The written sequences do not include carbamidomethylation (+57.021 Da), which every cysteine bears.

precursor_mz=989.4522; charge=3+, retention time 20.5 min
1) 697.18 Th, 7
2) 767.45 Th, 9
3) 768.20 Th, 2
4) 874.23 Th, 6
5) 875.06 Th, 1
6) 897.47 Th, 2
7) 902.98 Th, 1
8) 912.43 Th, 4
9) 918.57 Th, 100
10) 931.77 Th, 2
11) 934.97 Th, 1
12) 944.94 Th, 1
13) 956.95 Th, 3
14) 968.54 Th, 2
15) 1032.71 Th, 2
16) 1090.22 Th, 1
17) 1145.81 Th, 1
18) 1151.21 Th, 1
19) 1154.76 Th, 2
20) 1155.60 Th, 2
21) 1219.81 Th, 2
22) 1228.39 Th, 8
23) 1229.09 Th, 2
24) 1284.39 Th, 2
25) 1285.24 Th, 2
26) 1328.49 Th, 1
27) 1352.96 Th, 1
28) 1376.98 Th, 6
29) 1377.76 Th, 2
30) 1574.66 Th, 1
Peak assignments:
y11++	697.18
y15++	874.23
y18++ +SDD	1032.71
y20++ +ED	1154.76
y21++ +M(+15.99)	1228.39
y24++ +PSL	1376.98
y24+++	918.57
b15	1574.66
Proposed sequence: VDPSLM(+15.99)EDSDDGPSLPTKQNEEFRPF - 0.90
Modifications: oxidation on M6
Chemical formula: C127H192N32O48S
Theoretical neutral mass: 2965.3287 Da
Precursor mass error: +2.0 ppm
Bond coverage: 6 of 25
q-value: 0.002
Residues whose order the peaks leave open: V1-D2, P3-L5, E7-D8, S9-D11, G12-L15, P16-F26

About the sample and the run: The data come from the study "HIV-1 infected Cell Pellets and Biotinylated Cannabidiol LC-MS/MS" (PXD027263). The sample is from Homo sapiens. Cell lysates incubated with biotinylated CBD or D-biotin, streptavidin-Sepharose pull-down, TNE50/TNE300 washes; on-bead reduction, alkylation, trypsin digest, ZipTip; nanoLC C18 60 min gradient, Orbitrap Fusion DDA with CID. Experimental condition: strain: U1 (HIV-1 infected promonocytic cell line); material: cell lysate, PMA-differentiated monocyte-derived macrophages; treatment: biotinylated cannabidiol bait; extract: streptavidin pull-down, low salt wash (TNE50 + 0.1% NP40). The peptides come from proteins digested with trypsin. These are CID spectra acquired on Orbitrap Fusion. Fragment tolerance: 0.5 m/z.